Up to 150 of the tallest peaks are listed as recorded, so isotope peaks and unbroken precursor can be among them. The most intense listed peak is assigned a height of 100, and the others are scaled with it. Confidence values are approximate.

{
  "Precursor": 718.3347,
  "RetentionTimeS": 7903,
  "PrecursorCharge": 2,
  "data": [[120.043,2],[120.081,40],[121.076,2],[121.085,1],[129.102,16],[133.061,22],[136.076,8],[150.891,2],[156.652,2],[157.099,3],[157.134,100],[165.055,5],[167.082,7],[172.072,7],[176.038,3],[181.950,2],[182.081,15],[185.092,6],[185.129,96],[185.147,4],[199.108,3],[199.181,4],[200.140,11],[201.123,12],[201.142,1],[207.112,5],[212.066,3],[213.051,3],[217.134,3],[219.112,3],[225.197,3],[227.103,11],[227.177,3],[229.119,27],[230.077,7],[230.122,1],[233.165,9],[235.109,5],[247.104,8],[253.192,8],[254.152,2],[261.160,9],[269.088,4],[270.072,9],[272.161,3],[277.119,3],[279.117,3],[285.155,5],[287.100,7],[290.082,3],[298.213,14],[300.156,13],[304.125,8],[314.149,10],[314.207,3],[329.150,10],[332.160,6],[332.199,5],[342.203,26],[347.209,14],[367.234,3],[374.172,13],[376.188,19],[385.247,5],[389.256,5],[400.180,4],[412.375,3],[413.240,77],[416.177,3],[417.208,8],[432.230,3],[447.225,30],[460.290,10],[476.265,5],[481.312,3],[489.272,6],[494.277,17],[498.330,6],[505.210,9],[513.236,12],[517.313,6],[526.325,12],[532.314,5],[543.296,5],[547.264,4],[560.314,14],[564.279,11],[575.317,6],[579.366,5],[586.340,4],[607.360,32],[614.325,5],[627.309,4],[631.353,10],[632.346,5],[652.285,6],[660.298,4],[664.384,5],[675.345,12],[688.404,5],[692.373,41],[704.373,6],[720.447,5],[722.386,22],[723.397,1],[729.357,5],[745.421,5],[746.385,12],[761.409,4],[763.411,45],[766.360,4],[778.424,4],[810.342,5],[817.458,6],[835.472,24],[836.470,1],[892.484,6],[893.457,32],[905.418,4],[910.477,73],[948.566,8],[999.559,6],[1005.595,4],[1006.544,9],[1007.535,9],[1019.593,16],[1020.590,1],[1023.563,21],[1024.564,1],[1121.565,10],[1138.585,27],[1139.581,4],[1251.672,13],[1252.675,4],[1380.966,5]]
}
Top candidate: IASPEFMFPSFY
Confidence: 70%
Neutral mass: 1434.655 Da
Peak annotations: 120.081 is immonium F, 121.085 is immonium F isotope, 136.076 is immonium Y, 157.134 is a2, 182.081 is y1, 185.129 is b2, 254.152 is b3-18, 272.161 is b3, 314.149 is internal FPS-18, 329.150 is y2, 332.160 is internal FPS, 374.172 is internal PEF, 505.210 is internal PEFM, 513.236 is y4, 627.309 is b6-18, 652.285 is internal PEFMF, 660.298 is y5, 905.418 is b8-18

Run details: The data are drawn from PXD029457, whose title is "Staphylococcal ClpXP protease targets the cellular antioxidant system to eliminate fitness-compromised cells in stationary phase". This one is from Staphylococcus aureus. The digesting enzyme was trypsin. The mass spectrometer used for acquisition was Orbitrap Fusion Lumos.